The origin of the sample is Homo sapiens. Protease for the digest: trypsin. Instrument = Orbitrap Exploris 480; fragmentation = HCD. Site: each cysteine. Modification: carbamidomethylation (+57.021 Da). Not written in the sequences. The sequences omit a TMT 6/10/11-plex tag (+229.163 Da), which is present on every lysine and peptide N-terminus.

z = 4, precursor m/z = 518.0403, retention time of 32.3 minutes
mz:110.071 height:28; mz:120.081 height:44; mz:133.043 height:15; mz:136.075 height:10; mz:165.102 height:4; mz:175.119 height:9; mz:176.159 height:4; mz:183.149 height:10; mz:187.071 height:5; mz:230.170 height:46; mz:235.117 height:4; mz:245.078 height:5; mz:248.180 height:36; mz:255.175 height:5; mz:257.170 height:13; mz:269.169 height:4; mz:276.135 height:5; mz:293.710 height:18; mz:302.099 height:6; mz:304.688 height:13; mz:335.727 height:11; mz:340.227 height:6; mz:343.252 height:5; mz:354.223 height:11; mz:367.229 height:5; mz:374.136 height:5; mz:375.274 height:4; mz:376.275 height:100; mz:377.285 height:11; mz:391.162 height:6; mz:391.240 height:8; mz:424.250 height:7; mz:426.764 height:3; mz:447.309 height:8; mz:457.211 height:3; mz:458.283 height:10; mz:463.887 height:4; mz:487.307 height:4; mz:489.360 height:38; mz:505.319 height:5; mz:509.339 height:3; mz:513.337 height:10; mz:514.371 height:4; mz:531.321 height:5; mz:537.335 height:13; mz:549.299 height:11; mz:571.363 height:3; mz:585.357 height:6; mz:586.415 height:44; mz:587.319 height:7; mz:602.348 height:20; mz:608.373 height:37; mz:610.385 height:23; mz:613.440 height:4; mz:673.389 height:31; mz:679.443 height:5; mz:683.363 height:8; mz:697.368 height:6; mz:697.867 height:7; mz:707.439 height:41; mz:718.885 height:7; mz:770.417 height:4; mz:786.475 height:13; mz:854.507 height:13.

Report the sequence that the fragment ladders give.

From precursor m/z 518.0403 and charge 4+, the neutral mass comes to 2068.132 Da.

y series, read from the C-terminus, beginning at water plus a proton (19.018):
y1 376.275: +357.257 = K(+229.16)
y2 489.360: +113.085 = L/I
y3 586.415: +97.055 = P
Last y ion to MH+: 1482.72 = a gap (residues unknown)

The b series goes from the N-terminus, and its starting value is a proton (1.007):
b1 367.229: +366.222 = H with the terminal +229.16
b2 424.250: +57.021 = G
b3 537.335: +113.085 = L/I
b4 608.373: +71.038 = A
b5 707.439: +99.066 = V
b6 854.507: +147.068 = F

Between the cleavages of b 854.507 and y 586.415, by the precursor mass: 629.22 = a gap (residues unknown)

That gives HGLAVF[629.22]PLK; these steps do not settle the rest. Each L may be isoleucine.

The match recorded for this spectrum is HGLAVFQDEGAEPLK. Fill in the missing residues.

629.22: QDEGAE, 629.229 by calculation
The whole peptide comes to 2068.136 Da, against 2068.132 measured.

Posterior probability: 0.99
Annotation:
y1 376.275
whole tag 230.170
y3 586.415
Imm-F 120.081
b5 707.439
y2 489.360
b4 608.373
Imm-H 110.071
y3²⁺ 293.710
b4²⁺ 304.688
b6 854.507
b3 537.335
b8²⁺ 549.299
b5²⁺ 354.223
b2 424.250
int FQD 391.162
int DEG 302.099
a5 679.443
b1 367.229
int FQ 276.135
int DE 245.078
int EG 187.071
b3²⁺ 269.169
a3 509.339